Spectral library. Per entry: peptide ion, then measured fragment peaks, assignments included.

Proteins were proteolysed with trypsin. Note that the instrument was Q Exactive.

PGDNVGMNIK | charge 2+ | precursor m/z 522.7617
{1012.49, 11}
{947.46, 97} (y9)
{930.44, 16} (y9-NH3)
{890.45, 25} (y8)
{874.42, 11}
{812.37, 13}
{785.33, 16} (b8)
{784.35, 9}
{775.42, 26} (y7)
{769.30, 9}
{768.30, 14} (b8-NH3)
{767.36, 25}
{759.40, 11}
{758.45, 9}
{748.37, 22}
{741.34, 10}
{705.35, 9}
{677.34, 19}
{671.27, 11}
{670.30, 16}
{661.37, 24} (y6)
{606.30, 14}
{599.26, 13}
{574.28, 12}
{562.30, 100} (y5)
{535.26, 16}
{505.28, 12} (y4)
{483.22, 23} (b5)
{466.19, 12} (b5-NH3)
{455.23, 26} (a5)
{438.20, 13}
{436.20, 10}
{407.16, 13}
{384.15, 42} (b4)
{374.24, 36} (y3)
{367.13, 25} (b4-NH3)
{357.22, 13} (y3-NH3)
{356.16, 12} (a4)
{339.13, 31}
{306.15, 15}
{303.11, 34} (int GMN)
{286.14, 9}
{270.11, 60} (b3)
{262.14, 22}
{260.20, 56} (y2)
{251.10, 67}
{249.12, 14}
{246.09, 10} (int MN)
{244.09, 18}
{235.11, 25}
{213.09, 11}
{211.14, 32}
{207.11, 46}
{201.12, 22}
{200.14, 17}
{187.11, 10}
{183.15, 37}
{183.11, 12}
{175.12, 17}
{173.13, 11}
{171.11, 9}
{167.08, 9}
{159.08, 14}
{155.08, 34} (b2)
Certainty: 0.99

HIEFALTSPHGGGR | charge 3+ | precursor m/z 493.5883
{1002.52, 6}
{952.49, 15} (y10)
{882.45, 6}
{881.46, 26} (y9)
{807.43, 20}
{787.43, 100}
{776.45, 10}
{768.37, 43} (y8)
{759.43, 6}
{744.42, 18}
{711.38, 11} (b6)
{708.37, 10}
{702.38, 11}
{692.40, 12}
{688.36, 42}
{667.33, 33} (y7)
{659.38, 38}
{598.30, 31} (b5)
{593.34, 9}
{587.35, 6}
{580.29, 77} (y6)
{559.32, 36}
{551.25, 6}
{527.26, 6} (b4)
{483.24, 29} (y5)
{467.22, 6}
{444.29, 29}
{389.24, 9}
{362.18, 18} (b3-H2O)
{356.19, 12} (b6++)
{348.15, 6} (int EFA)
{346.18, 50} (y4)
{331.20, 10}
{290.65, 19} (y6++)
{281.65, 6}
{279.10, 6}
{277.12, 18}
{276.16, 14}
{258.14, 12}
{251.15, 33} (b2)
{249.16, 12}
{249.12, 19}
{244.16, 14}
{243.13, 18}
{242.12, 24} (y5++)
{235.12, 13}
{231.11, 6}
{229.12, 6}
{223.15, 83} (a2)
{215.14, 34}
{201.12, 19}
{200.14, 18}
{199.14, 43}
{197.13, 23}
{185.16, 18}
{185.13, 24}
{183.11, 19}
{178.13, 19}
{175.12, 67} (y1)
{171.15, 88}
{166.06, 7}
{159.09, 28}
{158.09, 11} (y1-NH3)
{157.13, 37}
Certainty: 0.99